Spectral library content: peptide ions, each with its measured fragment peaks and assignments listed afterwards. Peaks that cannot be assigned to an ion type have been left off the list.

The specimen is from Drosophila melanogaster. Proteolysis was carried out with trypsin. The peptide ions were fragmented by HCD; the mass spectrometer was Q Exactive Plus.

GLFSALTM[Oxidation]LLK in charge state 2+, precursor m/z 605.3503
84.081 3 Imm-K-NH3
86.097 35 Imm-L/I
120.081 100 Imm-F
129.102 5 y1-H2O
130.087 4 y1-NH3
143.118 36 a2
147.113 12 y1
171.113 18 b2
187.144 13 int LT-CO
207.113 12 int FS-CO
215.139 3 int LT
217.097 4 int FS-H2O
235.108 11 int FS
260.197 5 y2
288.134 5 int FSA-H2O
306.146 2 int FSA
318.181 7 b3
362.175 4 int LTM[Oxidation]
373.282 3 y3
458.240 4 b5-H2O
475.258 3 int LTM[Oxidation]L
476.250 2 b5
511.291 3 y9-H2O++
520.316 3 y4
557.367 4 y5-CH4SO
596.344 2 prec-H2O++
621.364 16 y5
670.450 7 y6-CH4SO
734.448 19 y6
741.487 8 y7-CH4SO
805.485 21 y7
828.518 14 y8-CH4SO
892.517 30 y8
975.587 5 y9-CH4SO
1021.581 2 y9-H2O
1039.586 11 y9
Match confidence: 99%

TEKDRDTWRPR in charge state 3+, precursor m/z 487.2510
112.087 3 Imm-R-NH3
157.108 3 y1-H2O
175.119 8 y1
203.103 14 a2
231.098 8 b2
272.171 5 y2
307.680 5 y4++
349.198 3 y5-H2O++
358.203 100 y5++
373.177 3 b6++
410.555 26 y9+++
415.717 4 y6++
453.569 5 y10+++
474.220 10 b4
481.248 24 prec-H2O+++
481.578 63 prec-NH3+++
485.256 5 y7-NH3++
493.767 18 y7++
515.259 2 int KDRD
542.766 6 y8-NH3++
551.282 2 y8++
594.792 3 b9++
606.324 3 y9-H2O++
606.816 21 y9-NH3++
615.329 9 y9++
643.318 4 b10++
671.338 7 y10-NH3++
679.849 2 y10++
745.347 38 b6
Match confidence: 99%

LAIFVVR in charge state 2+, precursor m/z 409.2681
72.082 4 Imm-V
86.097 100 Imm-L/I
120.081 6 Imm-F
157.134 26 a2
175.119 6 y1
185.129 23 b2
233.165 6 int IF-CO
247.144 1 int FV
257.161 2 y2-NH3
260.666 1 y4++
261.160 4 int IF
274.187 3 y2
298.212 2 b3
317.208 2 y5++
360.229 1 int IFV
373.256 13 y3
520.325 32 y4
633.409 26 y5
704.446 13 y6
Match confidence: 99%

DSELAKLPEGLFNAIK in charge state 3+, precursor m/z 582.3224
129.102 73 y1-H2O
130.086 14 y1-NH3
147.113 24 y1
175.072 44 a2
185.056 19 b2-H2O
203.066 24 b2
299.172 10 int NAI
313.223 26 y3-H2O
314.098 44 b3-H2O
332.108 20 b3
426.308 26 int LAKL
445.277 10 y4
494.777 27 y9++
592.346 31 y5
615.368 10 y11++
650.885 12 y12++
757.406 14 b7
762.451 39 y7
771.947 11 y14++
891.495 12 y8
988.546 100 y9
1101.630 17 y10
Match confidence: 99%